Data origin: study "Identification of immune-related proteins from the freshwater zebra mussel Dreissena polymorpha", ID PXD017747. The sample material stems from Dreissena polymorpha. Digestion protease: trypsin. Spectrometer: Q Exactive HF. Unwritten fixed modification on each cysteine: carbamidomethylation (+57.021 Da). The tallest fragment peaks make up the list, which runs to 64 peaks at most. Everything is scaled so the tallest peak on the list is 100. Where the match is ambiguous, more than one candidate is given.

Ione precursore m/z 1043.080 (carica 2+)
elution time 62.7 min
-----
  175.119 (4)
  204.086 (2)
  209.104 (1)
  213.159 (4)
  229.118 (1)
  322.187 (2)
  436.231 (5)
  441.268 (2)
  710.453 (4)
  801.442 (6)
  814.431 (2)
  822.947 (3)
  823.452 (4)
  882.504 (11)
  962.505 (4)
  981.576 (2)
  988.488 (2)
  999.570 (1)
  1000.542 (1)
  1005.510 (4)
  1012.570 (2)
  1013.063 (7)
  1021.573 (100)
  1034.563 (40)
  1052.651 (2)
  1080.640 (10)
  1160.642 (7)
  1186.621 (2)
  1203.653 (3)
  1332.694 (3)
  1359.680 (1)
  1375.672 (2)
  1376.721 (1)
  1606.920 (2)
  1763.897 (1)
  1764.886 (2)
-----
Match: IVVELRGDVVPK[Carbamyl]TAENFR (prob. 0.85)
Share of listed intensity explained: 44%
Fragment assignments: y1+ at 175.119; b2+ at 213.159; int VE at 229.118; y2+ at 322.187; y3+ at 436.231; b4+ at 441.268; b6+ at 710.453; y14-NH3++ at 814.431; y14++ at 822.947; y14++ isotope at 823.452; b8+ at 882.504; b9+ at 981.576; y8-NH3+ at 988.488; y8+ at 1005.510; precursor-NH3++ at 1034.563; a10+ at 1052.651; b10+ at 1080.640; y10-NH3+ at 1186.621; y10+ at 1203.653; y12+ at 1375.672